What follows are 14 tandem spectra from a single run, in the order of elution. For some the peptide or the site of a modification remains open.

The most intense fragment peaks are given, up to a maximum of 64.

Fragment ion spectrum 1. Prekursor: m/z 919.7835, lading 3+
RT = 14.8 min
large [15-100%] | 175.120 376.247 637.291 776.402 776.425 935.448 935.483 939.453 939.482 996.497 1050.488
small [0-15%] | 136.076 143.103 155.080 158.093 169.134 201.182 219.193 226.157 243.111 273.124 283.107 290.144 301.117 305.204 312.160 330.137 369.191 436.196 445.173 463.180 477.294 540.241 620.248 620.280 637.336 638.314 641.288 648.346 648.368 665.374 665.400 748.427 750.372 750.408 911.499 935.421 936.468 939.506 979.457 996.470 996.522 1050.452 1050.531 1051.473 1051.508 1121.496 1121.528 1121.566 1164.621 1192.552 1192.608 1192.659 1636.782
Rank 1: [iTRAQ8plex]-ATGNQYGPVDSGNAAN[Deamidated]GQIPSYDR - 0.90
PTMs: an iTRAQ 8-plex tag on the N-terminus and deamidation on N16; Monoisotopic mass: 2756.2945 Da; Order not shown by the fragments: G3-N4, P8-V9, D10-N13, G17-Q18, S21-Y22
Fragment annotation: 637.29 [y5] | 776.43 [b5] | 376.25 [b1] | 935.45 [y8] | 996.50 [b7] | 175.12 [y1] | 1050.49 [y9] | 939.48 [b6] | 1192.61 [b9] | 1121.53 [y10] | 748.43 [a5] | 136.08 [Imm-Y] | 750.37 [y6] | 979.46 [b7-17] | 1636.78 [b14] | 330.14 [int SGNA] | 1192.55 [y11] | 540.24 [y4] | 273.12 [y2-17] | 648.37 [b4] | 1164.62 [a9] | 477.29 [b2] | 155.08 [int GP] | 290.14 [y2] | 463.18 [int PSYD] | 158.09 [y1-17]

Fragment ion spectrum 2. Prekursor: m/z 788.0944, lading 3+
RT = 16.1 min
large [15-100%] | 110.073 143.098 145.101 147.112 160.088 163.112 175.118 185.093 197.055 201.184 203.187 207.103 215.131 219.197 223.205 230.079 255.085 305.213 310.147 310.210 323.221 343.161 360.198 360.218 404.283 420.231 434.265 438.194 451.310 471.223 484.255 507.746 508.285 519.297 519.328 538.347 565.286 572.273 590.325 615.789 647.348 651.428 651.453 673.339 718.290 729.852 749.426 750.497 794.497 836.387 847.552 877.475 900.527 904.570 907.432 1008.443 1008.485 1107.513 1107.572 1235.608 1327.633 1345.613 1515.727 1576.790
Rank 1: [iTRAQ8plex]-VN[Deamidated]AGTEHDTDLGPVISK[iTRAQ8plex] - 0.98
PTMs: an iTRAQ 8-plex tag on the N-terminus, deamidation on N2 and an iTRAQ 8-plex tag on K17; Monoisotopic mass: 2361.2637 Da; Order not shown by the fragments: N2-D8
Fragment annotation: 1345.61 [b10] | 538.35 [y2] | 904.57 [y6] | 110.07 [Imm-H] | 847.55 [y5] | 651.43 [y3] | 451.31 [y1] | 1515.73 [b12] | 305.21 [intact tag] | 750.50 [y4] | 404.28 [b1] | 1327.63 [b10-18] | 565.29 [b8^2] | 310.21 [int PVI] | 615.79 [b9^2] | 729.85 [b11^2]

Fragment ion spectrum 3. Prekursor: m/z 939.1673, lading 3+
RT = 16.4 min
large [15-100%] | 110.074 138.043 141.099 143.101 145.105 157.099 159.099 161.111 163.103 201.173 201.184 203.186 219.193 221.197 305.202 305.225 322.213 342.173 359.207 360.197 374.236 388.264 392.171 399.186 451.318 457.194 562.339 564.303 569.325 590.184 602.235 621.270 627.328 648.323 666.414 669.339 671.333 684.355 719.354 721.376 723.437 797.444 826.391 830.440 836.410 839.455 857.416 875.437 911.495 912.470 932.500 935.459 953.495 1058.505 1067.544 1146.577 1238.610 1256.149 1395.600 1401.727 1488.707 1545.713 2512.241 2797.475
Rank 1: [iTRAQ8plex]-TYDLNFK[iTRAQ8plex]EENN[Deamidated]DGSQK[iTRAQ8plex] - 0.50; or [iTRAQ8plex]-TYDLNFK[iTRAQ8plex]EEN[Deamidated]NDGSQK[iTRAQ8plex] - 0.30; or [iTRAQ8plex]-TYDLN[Deamidated]FK[iTRAQ8plex]EENNDGSQK[iTRAQ8plex] - 0.05
Fragment annotation for the first candidate: 723.44 [y4] | 451.32 [y1] | 684.36 [b3] | 1067.54 [y7] | 911.50 [b5] | 569.33 [b2] | 953.50 [y6] | 666.41 [y3] | 797.44 [b4]

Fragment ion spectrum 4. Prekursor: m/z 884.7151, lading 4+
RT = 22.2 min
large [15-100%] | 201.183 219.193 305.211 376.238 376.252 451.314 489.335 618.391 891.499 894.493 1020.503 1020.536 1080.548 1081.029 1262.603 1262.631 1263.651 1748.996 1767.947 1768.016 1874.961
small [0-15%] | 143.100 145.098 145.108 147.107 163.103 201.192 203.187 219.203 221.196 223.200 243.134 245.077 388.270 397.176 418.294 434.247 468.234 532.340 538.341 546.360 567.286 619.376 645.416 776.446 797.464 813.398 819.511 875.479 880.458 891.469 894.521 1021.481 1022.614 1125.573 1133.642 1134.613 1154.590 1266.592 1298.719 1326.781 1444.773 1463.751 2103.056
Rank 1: [iTRAQ8plex]-AIEGTDEIEIGEVDC[Carbamidomethyl]GTDK[iTRAQ8plex]PVC[Carbamidomethyl]SK[iTRAQ8plex] as its M+1 isotope - 0.99
PTMs: an iTRAQ 8-plex tag on the N-terminus, carbamidomethylation on C15, an iTRAQ 8-plex tag on K19, carbamidomethylation on C22 and an iTRAQ 8-plex tag on K24; Monoisotopic mass: 3533.7997 Da; Protein's organism: Arachis hypogaea; Order not shown by the fragments: E3-T5, I8-E9, E12-V13, C15-D18, V21-C22
Fragment annotation: 451.31 [y1] | 1262.63 [b9] | 1874.96 [y11] | 1020.50 [b7] | 894.49 [y5] | 489.34 [b2] | 1080.55 [y14^2] | 376.25 [b1] | 305.21 [intact tag] | 1326.78 [y6] | 2103.06 [y13] | 797.46 [y4] | 880.46 [y10^2] | 891.47 [b6] | 776.45 [b5] | 538.34 [y2]

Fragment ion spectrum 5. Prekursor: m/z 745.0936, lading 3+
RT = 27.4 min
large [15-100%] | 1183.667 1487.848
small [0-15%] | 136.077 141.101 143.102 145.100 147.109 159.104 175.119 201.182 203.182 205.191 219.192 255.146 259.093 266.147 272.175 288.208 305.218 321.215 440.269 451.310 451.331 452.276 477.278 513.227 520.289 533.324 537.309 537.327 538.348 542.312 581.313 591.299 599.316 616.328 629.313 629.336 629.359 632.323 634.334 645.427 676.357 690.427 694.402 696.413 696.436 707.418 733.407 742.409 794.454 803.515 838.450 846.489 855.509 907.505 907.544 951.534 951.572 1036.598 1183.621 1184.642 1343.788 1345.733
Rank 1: [iTRAQ8plex]-GGNTVISNNTLLISPVGNR as its M+3 isotope - 0.55; or [iTRAQ8plex]-GGNTVISN[Deamidated]NTLLISPVGNR as its M+2 isotope - 0.40
The 1 Da shift has two readings: isotope or deamidation.
Fragment annotation for the first candidate: 1183.67 [y11] | 733.41 [b5] | 855.51 [y8] | 175.12 [y1] | 629.34 [y6] | 846.49 [b6] | 742.41 [y7] | 951.57 [y9-17] | 616.33 [b4-18] | 634.33 [b4] | 542.31 [y5]

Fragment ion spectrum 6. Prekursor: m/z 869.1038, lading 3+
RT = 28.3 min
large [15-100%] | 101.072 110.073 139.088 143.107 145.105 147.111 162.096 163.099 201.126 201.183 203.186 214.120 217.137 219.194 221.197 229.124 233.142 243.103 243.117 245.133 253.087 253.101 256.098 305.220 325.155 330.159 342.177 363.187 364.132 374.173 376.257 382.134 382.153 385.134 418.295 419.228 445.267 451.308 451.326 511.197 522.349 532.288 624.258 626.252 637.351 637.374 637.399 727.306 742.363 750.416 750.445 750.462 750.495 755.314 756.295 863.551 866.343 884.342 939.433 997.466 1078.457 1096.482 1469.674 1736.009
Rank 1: VNQMIEDHEPFEGESLLDAK[iTRAQ8plex] - 0.90
PTMs: an iTRAQ 8-plex tag on K20; Monoisotopic mass: 2604.2684 Da; Order not shown by the fragments: V1-N2, M4-E9, P10-S15
Fragment annotation: 522.35 [y2] | 750.46 [y4] | 637.37 [y3] | 342.18 [b3] | 451.33 [y1] | 1096.48 [b9] | 382.13 [int EDH] | 325.16 [b3-17] | 214.12 [b2] | 374.17 [int MIE] | 110.07 [Imm-H] | 101.07 [Imm-Q] | 863.55 [y5] | 755.31 [b13-17^2] | 1078.46 [b9-18]

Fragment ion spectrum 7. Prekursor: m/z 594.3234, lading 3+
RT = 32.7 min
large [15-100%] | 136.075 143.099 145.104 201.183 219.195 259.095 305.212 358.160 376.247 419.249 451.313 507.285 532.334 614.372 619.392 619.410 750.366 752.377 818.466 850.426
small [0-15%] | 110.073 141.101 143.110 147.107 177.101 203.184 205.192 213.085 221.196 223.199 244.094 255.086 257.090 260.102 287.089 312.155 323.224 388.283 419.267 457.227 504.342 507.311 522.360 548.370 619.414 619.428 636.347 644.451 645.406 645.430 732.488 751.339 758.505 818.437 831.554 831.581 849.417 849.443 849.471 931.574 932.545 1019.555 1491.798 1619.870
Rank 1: [iTRAQ8plex]-AMQDVIGFYK[iTRAQ8plex] as its M+1 isotope - 0.90
PTMs: an iTRAQ 8-plex tag on the N-terminus and an iTRAQ 8-plex tag on K10; Monoisotopic mass: 1778.9851 Da; Order not shown by the fragments: Q3-D4
Fragment annotation: 750.37 [b4] | 451.31 [y1] | 376.25 [b1] | 614.37 [y2] | 507.29 [b2] | 818.47 [y4] | 136.08 [Imm-Y] | 305.21 [intact tag] | 849.44 [b5] | 1019.56 [b7] | 507.31 [y6-17^2] | 931.57 [y5]

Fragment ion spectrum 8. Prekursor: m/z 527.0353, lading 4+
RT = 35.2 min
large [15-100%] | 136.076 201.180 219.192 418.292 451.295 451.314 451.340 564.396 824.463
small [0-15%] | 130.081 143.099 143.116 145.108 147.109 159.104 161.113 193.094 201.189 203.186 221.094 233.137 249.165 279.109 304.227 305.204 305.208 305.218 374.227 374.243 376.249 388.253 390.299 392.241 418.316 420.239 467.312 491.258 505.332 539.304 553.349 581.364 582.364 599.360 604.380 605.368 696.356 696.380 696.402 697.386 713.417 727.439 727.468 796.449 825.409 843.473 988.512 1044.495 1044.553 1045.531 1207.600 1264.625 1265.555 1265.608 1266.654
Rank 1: [iTRAQ8plex]-LYDQYGYGIYIK[iTRAQ8plex] as its M+1 isotope - 0.55; or [iTRAQ8plex]-LYDQ[Deamidated]YGYGIYIK[iTRAQ8plex] - 0.35
The 1 Da shift has two readings: isotope or deamidation.
Fragment annotation for the first candidate: 136.08 [Imm-Y] | 451.31 [y1] | 418.29 [b1] | 564.40 [y2] | 727.47 [y3] | 697.39 [b3+i] | 582.36 [b2+i] | 1207.60 [b7] | 1264.63 [b8] | 390.30 [a1] | 696.38 [b3] | 581.36 [b2]

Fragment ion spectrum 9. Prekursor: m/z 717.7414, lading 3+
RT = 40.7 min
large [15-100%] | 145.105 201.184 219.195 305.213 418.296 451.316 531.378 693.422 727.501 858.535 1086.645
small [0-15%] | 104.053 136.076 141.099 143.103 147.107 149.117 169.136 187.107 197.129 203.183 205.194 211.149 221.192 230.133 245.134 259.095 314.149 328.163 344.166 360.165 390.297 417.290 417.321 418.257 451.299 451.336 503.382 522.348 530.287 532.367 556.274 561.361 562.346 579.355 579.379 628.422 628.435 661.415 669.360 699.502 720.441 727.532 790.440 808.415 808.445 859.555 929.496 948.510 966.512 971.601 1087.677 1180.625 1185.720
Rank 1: [iTRAQ8plex]-ILPVMLDVGTN[Deamidated]NQK[iTRAQ8plex] - 0.90; or [iTRAQ8plex]-ILPVMLDVGTNN[Deamidated]QK[iTRAQ8plex] - 0.05
Positional isomers that this scan does not fully resolve.
PTMs: an iTRAQ 8-plex tag on the N-terminus, deamidation on N11 and an iTRAQ 8-plex tag on K14; Monoisotopic mass: 2150.2230 Da; Order not shown by the fragments: G9-T10
Fragment annotation for the first candidate: 418.30 [b1] | 531.38 [b2] | 727.50 [b4] | 451.32 [y1] | 858.54 [b5] | 305.21 [intact tag] | 1086.65 [b7] | 693.42 [y3] | 948.51 [y6-18] | 562.35 [y2-17] | 579.38 [y2] | 699.50 [a4] | 966.51 [y6] | 197.13 [int PV] | 808.45 [y4] | 104.05 [Imm-M] | 390.30 [a1] | 561.36 [y2-18] | 503.38 [a2] | 628.44 [b3] | 1180.63 [y8] | 1185.72 [b8]

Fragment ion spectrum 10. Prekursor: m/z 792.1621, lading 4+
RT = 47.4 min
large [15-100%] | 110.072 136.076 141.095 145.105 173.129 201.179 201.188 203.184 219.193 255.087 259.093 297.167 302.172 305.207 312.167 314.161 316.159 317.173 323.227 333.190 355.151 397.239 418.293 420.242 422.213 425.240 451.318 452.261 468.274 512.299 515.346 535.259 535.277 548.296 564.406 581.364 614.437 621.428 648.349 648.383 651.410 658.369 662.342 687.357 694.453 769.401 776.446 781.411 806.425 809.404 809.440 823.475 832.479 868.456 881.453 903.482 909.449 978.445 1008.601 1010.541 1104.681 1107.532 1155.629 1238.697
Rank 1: [iTRAQ8plex]-DQNFPPGSTVFYEQFPN[Deamidated]GTLGLK[iTRAQ8plex] - 0.50; or [iTRAQ8plex]-DQNFPPGSTVFYEQFPNGTLGLK[iTRAQ8plex] as its M+1 isotope - 0.30; or [iTRAQ8plex]-DQNFPPGSTVFYEQ[Deamidated]FPNGTLGLK[iTRAQ8plex] - 0.05
The 1 Da shift has two readings: isotope or deamidation.
Fragment annotation for the first candidate: 809.40 [b4] | 136.08 [Imm-Y] | 451.32 [y1] | 662.34 [b3] | 420.24 [b1] | 781.41 [a4] | 687.36 [y22^4] | 621.43 [y3] | 548.30 [b2] | 564.41 [y2]

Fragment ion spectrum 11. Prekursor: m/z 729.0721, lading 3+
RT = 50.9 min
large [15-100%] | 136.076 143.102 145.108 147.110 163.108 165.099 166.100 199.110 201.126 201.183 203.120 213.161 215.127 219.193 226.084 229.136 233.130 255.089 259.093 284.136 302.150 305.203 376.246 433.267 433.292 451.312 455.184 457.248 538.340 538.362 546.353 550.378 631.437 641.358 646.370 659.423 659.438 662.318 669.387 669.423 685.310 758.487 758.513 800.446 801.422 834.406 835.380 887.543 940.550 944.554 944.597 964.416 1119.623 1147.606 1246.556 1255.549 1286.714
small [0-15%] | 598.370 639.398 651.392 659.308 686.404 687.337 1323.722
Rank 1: [iTRAQ8plex]-QILVEGVENVMMSK[iTRAQ8plex] - 0.99
PTMs: an iTRAQ 8-plex tag on the N-terminus and an iTRAQ 8-plex tag on K14; Monoisotopic mass: 2184.2108 Da; Order not shown by the fragments: V7-N9
Fragment annotation: 451.31 [y1] | 546.35 [b2] | 433.27 [b1] | 659.44 [b3] | 538.34 [y2] | 944.55 [b6] | 800.45 [y4] | 887.54 [b5] | 758.51 [b4] | 1286.71 [b9] | 669.39 [y3] | 631.44 [a3] | 651.39 [y3-18]

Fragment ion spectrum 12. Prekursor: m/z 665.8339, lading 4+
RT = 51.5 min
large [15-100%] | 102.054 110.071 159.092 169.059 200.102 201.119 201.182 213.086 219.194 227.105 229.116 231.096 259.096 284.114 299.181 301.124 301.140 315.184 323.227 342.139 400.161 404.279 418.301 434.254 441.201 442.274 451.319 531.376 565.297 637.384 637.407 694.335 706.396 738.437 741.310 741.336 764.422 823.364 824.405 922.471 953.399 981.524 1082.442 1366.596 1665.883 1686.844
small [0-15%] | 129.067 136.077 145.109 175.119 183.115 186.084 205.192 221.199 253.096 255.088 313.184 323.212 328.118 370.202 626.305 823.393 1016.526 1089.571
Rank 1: YHPEVDPDEVNALAQLMTWK[iTRAQ8plex] - 0.90
PTMs: an iTRAQ 8-plex tag on K20; Monoisotopic mass: 2659.3259 Da; Order not shown by the fragments: Y1-H2, P3-V5, P7-D8, V10-A12, L13-M17
Fragment annotation: 451.32 [y1] | 1082.44 [b9] | 738.44 [y3] | 741.31 [b6] | 441.20 [int PEVD] | 110.07 [Imm-H] | 301.12 [b2] | 159.09 [Imm-W] | 637.41 [y2] | 953.40 [b8] | 102.05 [Imm-E] | 1366.60 [b12] | 626.31 [b5] | 136.08 [Imm-Y]

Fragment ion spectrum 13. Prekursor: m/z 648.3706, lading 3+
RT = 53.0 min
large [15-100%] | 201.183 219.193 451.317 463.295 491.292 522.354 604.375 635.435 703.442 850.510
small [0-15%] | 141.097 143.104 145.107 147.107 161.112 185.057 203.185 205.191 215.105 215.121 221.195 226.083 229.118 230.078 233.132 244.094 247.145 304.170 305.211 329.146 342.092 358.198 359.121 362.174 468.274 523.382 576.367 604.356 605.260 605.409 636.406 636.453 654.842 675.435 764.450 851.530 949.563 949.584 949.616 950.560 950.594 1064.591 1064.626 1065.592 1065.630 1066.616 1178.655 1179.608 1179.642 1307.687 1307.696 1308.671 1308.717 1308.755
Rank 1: [iTRAQ8plex]-WIVFVDN[Deamidated]EIAK[iTRAQ8plex] - 0.60; or [iTRAQ8plex]-WIVFVDNEIAK[iTRAQ8plex] as its M+1 isotope - 0.05
The 1 Da shift has two readings: isotope or deamidation.
Fragment annotation for the first candidate: 522.35 [y2] | 703.44 [b3] | 604.38 [b2] | 491.29 [b1] | 451.32 [y1] | 850.51 [b4] | 635.44 [y3] | 463.30 [a1] | 305.21 [intact tag] | 247.15 [int VF] | 1179.64 [b7] | 1308.67 [b8] | 949.58 [b5]

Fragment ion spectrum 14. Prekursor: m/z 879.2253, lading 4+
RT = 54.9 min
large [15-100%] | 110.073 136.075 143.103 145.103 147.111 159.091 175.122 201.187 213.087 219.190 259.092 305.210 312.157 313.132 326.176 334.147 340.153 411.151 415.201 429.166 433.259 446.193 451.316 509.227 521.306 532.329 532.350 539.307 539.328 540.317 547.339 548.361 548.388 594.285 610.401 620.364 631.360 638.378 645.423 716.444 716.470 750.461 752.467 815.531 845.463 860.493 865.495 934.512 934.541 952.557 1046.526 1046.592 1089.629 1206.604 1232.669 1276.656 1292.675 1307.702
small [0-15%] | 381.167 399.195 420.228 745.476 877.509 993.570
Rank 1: [iTRAQ8plex]-SFVINSPIDNGADGIAFFIAAPDSEIPK[iTRAQ8plex] - 0.85
PTMs: an iTRAQ 8-plex tag on the N-terminus and an iTRAQ 8-plex tag on K28; Monoisotopic mass: 3512.8653 Da; Specificity: one end was not made by the enzyme; Order not shown by the fragments: S1-F2, I4-N5, P7-A21, P22-D23, S24-I26
Fragment annotation: 548.36 [y2] | 451.32 [y1] | 638.38 [b3] | 1089.63 [y7] | 952.56 [b6] | 865.50 [b5] | 305.21 [intact tag] | 539.31 [b2] | 620.36 [b3-18] | 860.49 [y5-17] | 521.31 [b2-18] | 934.54 [b6-18] | 877.51 [y5]

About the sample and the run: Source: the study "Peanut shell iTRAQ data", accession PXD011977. The sample under study is from Arachis hypogaea. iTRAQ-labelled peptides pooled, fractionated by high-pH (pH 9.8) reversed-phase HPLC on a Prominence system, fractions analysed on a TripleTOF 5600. Experimental condition: run type: fraction series; material: shell; extract: high-pH reversed-phase peptide fraction; itraq channels: mixed treatment conditions. Digestion enzyme: trypsin. The instrument used was TripleTOF 5600.